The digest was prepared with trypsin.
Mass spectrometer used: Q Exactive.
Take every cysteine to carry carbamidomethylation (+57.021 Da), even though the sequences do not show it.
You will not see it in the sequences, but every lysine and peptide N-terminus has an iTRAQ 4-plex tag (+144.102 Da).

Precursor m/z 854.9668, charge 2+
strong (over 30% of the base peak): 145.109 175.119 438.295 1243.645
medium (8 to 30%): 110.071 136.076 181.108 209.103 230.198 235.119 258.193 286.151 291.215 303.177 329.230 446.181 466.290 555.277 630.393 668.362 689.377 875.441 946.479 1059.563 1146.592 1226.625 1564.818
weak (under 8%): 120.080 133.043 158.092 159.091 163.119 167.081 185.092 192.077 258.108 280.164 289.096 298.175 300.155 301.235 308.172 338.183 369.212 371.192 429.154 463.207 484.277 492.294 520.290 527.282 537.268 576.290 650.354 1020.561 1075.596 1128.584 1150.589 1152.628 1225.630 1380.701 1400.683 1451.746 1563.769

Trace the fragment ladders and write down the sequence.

Precursor m/z 854.9668 at 2+ works out to 1707.919 Da neutral mass.

The y-ion series, read from the C-terminus, with a start of 19.018 (water plus a proton):
y1 175.119: +156.101 = R
y2 303.177: +128.058 = Q
y3 463.207: +160.030 = C(+57.02)
y4 576.290: +113.083 = L/I
y5 689.377: +113.087 = L/I
y 875.441: +186.064 = tentatively W, or A + D, or E + G, order unknown
y 946.479: +71.038 = A
y 1059.563: +113.084 = L/I
y 1146.592: +87.029 = S
y 1243.645: +97.053 = P
y 1380.701: +137.056 = H
y 1451.746: +71.045 = A
Between the last y ion and the whole peptide (MH+): 257.18 = L/I with the terminal +144.10

b series, N-terminal end first, starting from the mass of a proton (1.007):
b1 258.193: +257.186 = L/I with the terminal +144.10
b2 329.230: +71.037 = A
b3 466.290: +137.060 = H
b 1020.561: +554.271 = residues left unassigned

Reading, N- to C-terminus: LAHPSLA<186.064>LLCQR (unresolved stretches are given as masses). Read L as L or I.

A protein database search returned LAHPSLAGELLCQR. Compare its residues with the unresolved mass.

The gap of 186.064 is GE, calculated 186.064.
The whole peptide comes to 1707.921 Da, against 1707.919 measured.

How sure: 99%
Interpreted peaks: 175.119 -> y1 | 303.177 -> y2 | 463.207 -> y3 | 576.290 -> y4 | 689.377 -> y5 | 875.441 -> y7 | 946.479 -> y8 | 1059.563 -> y9 | 1146.592 -> y10 | 1243.645 -> y11 | 1380.701 -> y12 | 1451.746 -> y13 | 258.193 -> b1 | 329.230 -> b2 | 466.290 -> b3 | 1020.561 -> b9 | 158.092 -> y1-NH3 | 286.151 -> y2-NH3 | 446.181 -> y3-NH3 | 1128.584 -> y10-H2O | 1225.630 -> y11-H2O | 1226.625 -> y11-NH3 | 230.198 -> a1 | 301.235 -> a2 | 438.295 -> a3 | 167.081 -> internal PS-H2O | 181.108 -> internal AH-CO | 185.092 -> internal PS | 209.103 -> internal AH | 235.119 -> internal HP | 258.108 -> internal AGE | 280.164 -> internal PSL-H2O | 289.096 -> internal CQ | 298.175 -> internal PSL | 300.155 -> internal GEL | 369.212 -> internal PSLA | 371.192 -> internal LAGE | 555.277 -> internal PSLAGE | 110.071 -> Imm-H | 133.043 -> Imm-C(cam) | 145.109 -> tag ion